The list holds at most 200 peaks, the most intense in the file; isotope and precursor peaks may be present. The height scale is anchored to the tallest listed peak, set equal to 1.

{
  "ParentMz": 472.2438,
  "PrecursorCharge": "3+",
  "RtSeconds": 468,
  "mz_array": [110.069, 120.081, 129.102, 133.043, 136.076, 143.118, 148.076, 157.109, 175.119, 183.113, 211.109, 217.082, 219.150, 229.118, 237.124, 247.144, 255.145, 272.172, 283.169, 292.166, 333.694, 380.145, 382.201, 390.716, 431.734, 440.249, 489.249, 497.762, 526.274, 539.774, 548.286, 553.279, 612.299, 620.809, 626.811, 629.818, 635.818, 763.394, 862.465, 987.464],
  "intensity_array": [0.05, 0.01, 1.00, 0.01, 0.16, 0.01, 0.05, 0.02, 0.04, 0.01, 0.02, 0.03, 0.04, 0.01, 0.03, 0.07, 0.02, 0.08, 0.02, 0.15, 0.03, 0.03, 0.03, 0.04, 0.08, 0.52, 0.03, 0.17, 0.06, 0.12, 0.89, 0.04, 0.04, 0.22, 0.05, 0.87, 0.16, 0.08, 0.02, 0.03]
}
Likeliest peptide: not identified

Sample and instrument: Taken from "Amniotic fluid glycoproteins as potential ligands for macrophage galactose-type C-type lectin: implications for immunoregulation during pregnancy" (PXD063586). The sample was obtained from Homo sapiens. Sample conditions: material: amniotic fluid. Cleaved with trypsin. Tandem mass spectra were obtained on Orbitrap Exploris 480.